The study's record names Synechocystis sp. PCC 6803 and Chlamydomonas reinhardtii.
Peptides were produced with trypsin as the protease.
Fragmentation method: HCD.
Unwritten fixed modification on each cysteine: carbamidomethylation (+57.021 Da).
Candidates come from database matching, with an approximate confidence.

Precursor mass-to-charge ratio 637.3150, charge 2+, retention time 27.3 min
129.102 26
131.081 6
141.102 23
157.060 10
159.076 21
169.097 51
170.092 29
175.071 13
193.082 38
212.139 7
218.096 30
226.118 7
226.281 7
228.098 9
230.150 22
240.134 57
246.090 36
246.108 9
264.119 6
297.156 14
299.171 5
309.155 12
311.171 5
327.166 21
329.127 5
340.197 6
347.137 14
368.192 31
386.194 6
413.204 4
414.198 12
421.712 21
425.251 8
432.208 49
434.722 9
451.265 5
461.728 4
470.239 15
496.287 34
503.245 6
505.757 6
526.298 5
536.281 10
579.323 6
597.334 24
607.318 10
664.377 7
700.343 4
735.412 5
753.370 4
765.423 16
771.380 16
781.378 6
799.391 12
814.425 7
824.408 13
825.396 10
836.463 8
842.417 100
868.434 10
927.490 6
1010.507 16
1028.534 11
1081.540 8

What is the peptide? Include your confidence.
NMTKPGAAAPAASS (very high, 99%)

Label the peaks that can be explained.
131.081: internal AS-CO, 141.102: internal AP-CO, 159.076: internal AS, 169.097: internal AP, 175.071: y2-H2O, 193.082: y2, 212.139: internal TK-H2O, 218.096: a2, 226.118: internal PGA, 230.150: internal TK, 240.134: internal AAP, 246.090: b2, 246.108: y3-H2O, 264.119: y3, 297.156: internal PGAA, 311.171: internal AAAP, 327.166: internal PAAS, 329.127: b3-H2O, 347.137: b3, 368.192: internal PGAAA, 386.194: b8(2+), 414.198: y5-H2O, 421.712: b9(2+), 432.208: y5, 461.728: b10-NH3(2+), 470.239: b10(2+), 503.245: y6, 505.757: b11(2+), 700.343: b7, 753.370: b8-H2O, 771.380: b8, 781.378: y10-H2O, 799.391: y10, 814.425: a9, 824.408: b9-H2O, 825.396: b9-NH3, 842.417: b9, 927.490: y11, 1010.507: b11, 1028.534: y12, 1081.540: b12

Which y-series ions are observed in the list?
y2, y3, y5, y6, y10, y11 and y12.